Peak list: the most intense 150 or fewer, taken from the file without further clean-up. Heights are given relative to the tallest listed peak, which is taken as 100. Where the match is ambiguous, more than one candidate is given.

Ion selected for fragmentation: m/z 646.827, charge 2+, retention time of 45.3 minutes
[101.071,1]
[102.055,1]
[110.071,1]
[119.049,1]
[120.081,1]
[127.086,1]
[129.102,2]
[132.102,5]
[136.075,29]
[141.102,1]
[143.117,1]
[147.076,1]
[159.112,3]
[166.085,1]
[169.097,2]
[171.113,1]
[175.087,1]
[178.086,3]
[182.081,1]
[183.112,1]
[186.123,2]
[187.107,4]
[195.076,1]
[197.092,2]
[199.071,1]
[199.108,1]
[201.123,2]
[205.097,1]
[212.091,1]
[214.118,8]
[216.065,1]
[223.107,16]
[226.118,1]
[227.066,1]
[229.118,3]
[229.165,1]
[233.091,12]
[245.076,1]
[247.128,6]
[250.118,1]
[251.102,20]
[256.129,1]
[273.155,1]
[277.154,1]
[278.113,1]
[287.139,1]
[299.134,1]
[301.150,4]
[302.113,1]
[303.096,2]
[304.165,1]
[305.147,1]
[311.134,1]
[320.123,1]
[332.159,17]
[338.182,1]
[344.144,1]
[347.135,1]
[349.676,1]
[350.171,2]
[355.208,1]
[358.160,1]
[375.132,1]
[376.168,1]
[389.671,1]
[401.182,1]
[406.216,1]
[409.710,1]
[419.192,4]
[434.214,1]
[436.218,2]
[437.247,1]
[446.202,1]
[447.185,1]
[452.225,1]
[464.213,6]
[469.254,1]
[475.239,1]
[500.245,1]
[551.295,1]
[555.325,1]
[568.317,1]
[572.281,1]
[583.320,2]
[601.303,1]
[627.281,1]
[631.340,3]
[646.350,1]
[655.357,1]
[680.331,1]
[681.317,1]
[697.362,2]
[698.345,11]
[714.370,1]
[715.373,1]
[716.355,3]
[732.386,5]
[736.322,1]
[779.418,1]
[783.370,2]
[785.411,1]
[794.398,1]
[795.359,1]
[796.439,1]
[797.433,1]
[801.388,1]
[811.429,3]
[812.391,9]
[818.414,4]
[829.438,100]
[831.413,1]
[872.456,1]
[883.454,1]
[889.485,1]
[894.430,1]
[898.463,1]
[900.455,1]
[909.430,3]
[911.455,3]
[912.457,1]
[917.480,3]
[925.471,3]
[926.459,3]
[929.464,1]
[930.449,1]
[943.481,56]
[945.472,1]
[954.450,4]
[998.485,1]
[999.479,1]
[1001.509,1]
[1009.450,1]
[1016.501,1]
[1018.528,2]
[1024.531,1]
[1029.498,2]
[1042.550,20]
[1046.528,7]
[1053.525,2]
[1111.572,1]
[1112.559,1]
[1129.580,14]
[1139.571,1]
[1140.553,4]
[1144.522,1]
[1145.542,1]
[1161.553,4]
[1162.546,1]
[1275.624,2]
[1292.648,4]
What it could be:
* YSVNPTRVEDL (prob. 0.99)
Matched intensity: 82%
Cleavages seen: 10 of 10
Source protein: Gastrokine-1 (Gkn1, Q9CR36)
Location: 119-129
Protein's organism: Mus musculus
Precursor neutral mass: 1291.639 Da
Residues whose order the peaks leave open: none
Ion assignments: 102.055 imm E, 132.102 y1, 136.075 imm Y, 159.112 int. SV-CO, 169.097 int. SV-H2O, 171.113 int. PT-CO, 186.123 int. VN-CO, 187.107 int. SV, 199.108 int. PT, 214.118 int. VN, 223.107 a2, 227.066 int. ED-H2O, 229.118 y2-H2O, 233.091 b2-H2O, 245.076 int. ED, 247.128 y2, 251.102 b2, 301.150 int. SVN, 332.159 b3-H2O, 344.144 int. VED, 350.171 b3, 355.208 int. PTR, 358.160 y3-H2O, 376.168 y3, 406.216 y7-H2O 2+, 409.710 b7 2+, 436.218 a4, 446.202 b4-H2O, 447.185 b4-NH3, 464.213 b4, 469.254 int. NPTR, 475.239 y4, 500.245 int. RVED, 583.320 int. PTRVE, 631.340 y5, 698.345 int. PTRVED, 714.370 y6-H2O, 715.373 y6-H2O M+1, 732.386 y6, 801.388 b7-NH3, 811.429 y7-H2O, 818.414 b7, 829.438 y7, 889.485 a8, 900.455 b8-NH3, 917.480 b8, 925.471 y8-H2O, 926.459 y8-NH3, 943.481 y8, 1018.528 a9, 1024.531 y9-H2O, 1029.498 b9-NH3, 1042.550 y9, 1046.528 b9, 1111.572 y10-H2O, 1112.559 y10-NH3, 1129.580 y10, 1144.522 b10-NH3, 1161.553 b10, 1162.546 b10 M+1, 1292.648 p

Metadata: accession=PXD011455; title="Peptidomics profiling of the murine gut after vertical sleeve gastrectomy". Sample origin: Mus musculus. Sample details: extract: 80% acetonitrile supernatant, HLB solid phase extraction, reduced and alkylated peptides. The peptides were not produced by a protease digestion step. MS/MS acquired on Q Exactive.